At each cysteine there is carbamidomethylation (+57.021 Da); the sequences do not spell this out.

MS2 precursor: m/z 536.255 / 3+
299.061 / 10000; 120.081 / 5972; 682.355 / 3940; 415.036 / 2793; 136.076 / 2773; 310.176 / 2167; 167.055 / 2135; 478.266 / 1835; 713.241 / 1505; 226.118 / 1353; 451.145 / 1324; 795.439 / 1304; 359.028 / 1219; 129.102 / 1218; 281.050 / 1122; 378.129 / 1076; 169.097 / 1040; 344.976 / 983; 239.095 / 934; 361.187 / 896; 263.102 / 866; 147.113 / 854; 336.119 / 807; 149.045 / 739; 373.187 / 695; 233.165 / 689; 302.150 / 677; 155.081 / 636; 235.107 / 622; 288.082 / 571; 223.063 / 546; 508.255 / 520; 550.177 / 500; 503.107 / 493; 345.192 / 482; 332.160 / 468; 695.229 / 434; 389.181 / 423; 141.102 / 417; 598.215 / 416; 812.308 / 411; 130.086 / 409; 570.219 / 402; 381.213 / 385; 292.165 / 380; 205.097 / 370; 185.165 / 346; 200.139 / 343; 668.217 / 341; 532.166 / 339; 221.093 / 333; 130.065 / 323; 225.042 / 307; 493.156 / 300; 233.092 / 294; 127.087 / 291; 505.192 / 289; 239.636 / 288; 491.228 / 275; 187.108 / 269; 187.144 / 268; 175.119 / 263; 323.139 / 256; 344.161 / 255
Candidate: YGDDFDVLFGPAYK
ID confidence: 99%
Modifications: none; Calculated mass: 1605.7351 Da; Bonds covered: 11 of 13; Measured neutral mass: 1605.743 Da
Peak labels: immonium F at 120.081, y1-H2O at 129.102, y1-NH3 at 130.086, immonium Y at 136.076, y1 at 147.113, b2 at 221.093, internal-GPA at 226.118, y4++ at 239.636, internal-GDD at 288.082, y2-H2O at 292.165, internal-FGP at 302.150, y2 at 310.176, internal-PAY at 332.160, b3 at 336.119, internal-FGPA at 373.187, internal-DDF at 378.129, y3 at 381.213, internal-GPAY at 389.181, b4 at 451.145, y4 at 478.266, internal-DDFD at 493.156, a5 at 570.219, b5 at 598.215, y6 at 682.355, b6-H2O at 695.229, b6 at 713.241, y7 at 795.439, b7 at 812.308

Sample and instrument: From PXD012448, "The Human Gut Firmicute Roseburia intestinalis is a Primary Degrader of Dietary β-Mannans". Species: Roseburia intestinalis L1-82. The study asks how the gut Firmicute Roseburia intestinalis degrades dietary β-mannans. Cultures grown on YCFA with glucose or acetylated galactoglucomannan (AcGGM) as sole carbon source were compared by label-free proteomics of gel-fractionated proteins. Recorded for this sample: strain: L1-82; genome: PRJNA30005; medium: YCFA with 0.5% glucose; time: mid-exponential phase. The sample was digested using trypsin. The instrument in this experiment was Q Exactive; ions were fragmented by HCD.